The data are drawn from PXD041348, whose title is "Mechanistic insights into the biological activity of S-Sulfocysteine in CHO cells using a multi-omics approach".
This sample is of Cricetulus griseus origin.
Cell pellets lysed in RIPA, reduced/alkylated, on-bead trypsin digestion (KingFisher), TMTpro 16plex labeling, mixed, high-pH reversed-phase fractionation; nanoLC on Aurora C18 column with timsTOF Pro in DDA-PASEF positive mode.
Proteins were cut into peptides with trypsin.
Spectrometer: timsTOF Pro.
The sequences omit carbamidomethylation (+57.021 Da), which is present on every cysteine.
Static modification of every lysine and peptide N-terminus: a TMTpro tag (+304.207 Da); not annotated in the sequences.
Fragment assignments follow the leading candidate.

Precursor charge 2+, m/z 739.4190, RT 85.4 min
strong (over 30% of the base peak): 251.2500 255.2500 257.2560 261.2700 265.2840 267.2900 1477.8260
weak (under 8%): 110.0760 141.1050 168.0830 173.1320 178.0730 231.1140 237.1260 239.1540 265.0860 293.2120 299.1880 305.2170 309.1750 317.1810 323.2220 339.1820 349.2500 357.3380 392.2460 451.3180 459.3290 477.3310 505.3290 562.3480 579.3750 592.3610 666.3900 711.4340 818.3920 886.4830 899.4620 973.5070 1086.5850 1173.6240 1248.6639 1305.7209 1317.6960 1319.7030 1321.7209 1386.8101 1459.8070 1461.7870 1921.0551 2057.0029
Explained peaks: 451.3180 y1, 579.3750 y2, 886.4830 y4, 973.5070 y5, 1086.5850 y6, 392.2460 b1, 505.3290 b2, 592.3610 b3, 899.4620 b5, 562.3480 y2-NH3, 477.3310 a2, 1477.8260 parent
First choice: SISFCQK - 0.90
Modifications: only the fixed ones
Monoisotopic mass: 1476.8256 Da
Intensity explained: 20%
Bond coverage: 5 of 6
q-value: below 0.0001
Source protein: Protein regulator of cytokinesis 1 isoform X1 (Prc1, A0A9J7FMG0)
Protein positions: 68-74
Residues the ladder does not order: F4-C5